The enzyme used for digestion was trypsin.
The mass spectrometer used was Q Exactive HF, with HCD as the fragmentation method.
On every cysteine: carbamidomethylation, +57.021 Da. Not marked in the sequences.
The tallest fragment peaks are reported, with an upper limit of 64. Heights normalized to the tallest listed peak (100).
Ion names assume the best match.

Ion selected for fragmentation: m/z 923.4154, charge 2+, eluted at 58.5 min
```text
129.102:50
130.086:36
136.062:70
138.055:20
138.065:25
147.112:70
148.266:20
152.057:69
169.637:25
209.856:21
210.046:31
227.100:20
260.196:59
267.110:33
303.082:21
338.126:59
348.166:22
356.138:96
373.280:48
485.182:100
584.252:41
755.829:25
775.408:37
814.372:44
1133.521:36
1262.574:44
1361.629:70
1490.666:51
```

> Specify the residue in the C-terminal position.
Lysine, K.

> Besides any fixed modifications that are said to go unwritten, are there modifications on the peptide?
The answer is no.

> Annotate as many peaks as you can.
147.11 [y1], 260.20 [y2], 373.28 [y3], 775.41 [y7], 1133.52 [y10], 1262.57 [y11], 1361.63 [y12], 1490.67 [y13], 814.37 [y14²⁺], 356.14 [b3], 485.18 [b4], 584.25 [b5], 129.10 [y1-H2O], 130.09 [y1-NH3], 338.13 [b3-H2O], 267.11 [int(HE)]

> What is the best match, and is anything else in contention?
MSHEVENEDSEGELLK, 0.99

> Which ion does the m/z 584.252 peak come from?
Ion: b5. m/z: 584.252. Corresponds to the first 5 residues (MSHEV), charge 1+.